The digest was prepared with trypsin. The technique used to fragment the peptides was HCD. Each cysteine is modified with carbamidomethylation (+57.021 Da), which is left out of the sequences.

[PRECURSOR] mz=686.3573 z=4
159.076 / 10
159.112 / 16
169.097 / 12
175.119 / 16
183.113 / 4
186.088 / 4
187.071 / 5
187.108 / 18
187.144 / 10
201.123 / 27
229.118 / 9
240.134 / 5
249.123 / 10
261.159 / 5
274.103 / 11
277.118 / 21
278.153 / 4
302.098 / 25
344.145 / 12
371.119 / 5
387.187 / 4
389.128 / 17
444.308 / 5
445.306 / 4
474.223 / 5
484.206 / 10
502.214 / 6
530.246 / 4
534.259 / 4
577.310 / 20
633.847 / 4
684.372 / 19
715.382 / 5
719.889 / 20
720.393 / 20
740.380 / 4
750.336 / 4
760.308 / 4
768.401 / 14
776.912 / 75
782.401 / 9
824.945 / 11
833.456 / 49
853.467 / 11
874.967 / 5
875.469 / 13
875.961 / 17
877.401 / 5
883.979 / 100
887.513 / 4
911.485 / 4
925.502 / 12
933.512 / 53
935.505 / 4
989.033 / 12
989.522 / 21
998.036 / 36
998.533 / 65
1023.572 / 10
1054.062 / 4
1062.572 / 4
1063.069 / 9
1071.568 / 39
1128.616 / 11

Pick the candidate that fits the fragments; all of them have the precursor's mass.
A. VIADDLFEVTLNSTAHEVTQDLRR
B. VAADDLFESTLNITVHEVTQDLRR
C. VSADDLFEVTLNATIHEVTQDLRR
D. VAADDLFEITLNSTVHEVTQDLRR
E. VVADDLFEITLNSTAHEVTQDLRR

C

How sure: 0.99
Assigned peaks:
- y1, 175.119
- y3, 444.308
- y7, 887.513
- y9++, 577.310
- y10++, 633.847
- y11++, 684.372
- y12++, 719.889
- y13++, 776.912
- y14++, 833.456
- y15++, 883.979
- y16++, 933.512
- y17++, 998.036
- y18++, 1071.568
- b2, 187.108
- b8, 877.401
- y8-H2O, 998.533
- y13-NH3++, 768.401
- y14-NH3++, 824.945
- y15-H2O++, 874.967
- y15-NH3++, 875.469
- y17-H2O++, 989.033
- y17-NH3++, 989.522
- y18-H2O++, 1062.572
- b2-H2O, 169.097
- b3-H2O, 240.134
- a2, 159.112
- internal-SA, 159.076
- internal-VT-H2O, 183.113
- internal-NA, 186.088
- internal-AD, 187.071
- internal-VT, 201.123
- internal-DL, 229.118
- internal-FE-CO, 249.123
- internal-LF, 261.159
- internal-SAD, 274.103
- internal-FE, 277.118
- internal-ADD, 302.098
- internal-DDL, 344.145
- internal-SADD, 389.128
- y12++ isotope, 720.393
- y18-H2O++ isotope, 1063.069